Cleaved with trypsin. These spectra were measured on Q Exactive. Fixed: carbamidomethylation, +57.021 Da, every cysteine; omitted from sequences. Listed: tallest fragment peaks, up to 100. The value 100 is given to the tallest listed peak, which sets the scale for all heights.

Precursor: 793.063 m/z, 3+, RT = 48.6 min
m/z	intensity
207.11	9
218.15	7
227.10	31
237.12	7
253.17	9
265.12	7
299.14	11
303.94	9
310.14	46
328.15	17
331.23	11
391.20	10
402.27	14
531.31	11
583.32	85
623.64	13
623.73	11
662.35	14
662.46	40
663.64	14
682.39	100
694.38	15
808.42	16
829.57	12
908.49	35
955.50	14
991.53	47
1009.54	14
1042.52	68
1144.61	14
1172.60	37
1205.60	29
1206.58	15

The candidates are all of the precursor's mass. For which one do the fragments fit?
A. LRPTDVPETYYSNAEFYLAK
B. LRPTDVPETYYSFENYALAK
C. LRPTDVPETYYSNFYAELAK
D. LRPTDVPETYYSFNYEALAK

Choose D, LRPTDVPETYYSFNYEALAK.

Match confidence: 0.99
Assignments: 682.39 = b6; 583.32 = b5; 1042.52 = y9; 991.53 = b9-H2O; 310.14 = int PET-H2O; 1172.60 = b10; 908.49 = b8; 227.10 = int PE; 1205.60 = y10; 328.15 = int PET; 808.42 = y7; 694.38 = y6; 955.50 = y8; 1009.54 = b9; 1144.61 = a10; 402.27 = y4; 331.23 = y3; 531.31 = y5; 253.17 = b2-NH3; 265.12 = int TY; 218.15 = y2; 237.12 = int TY-CO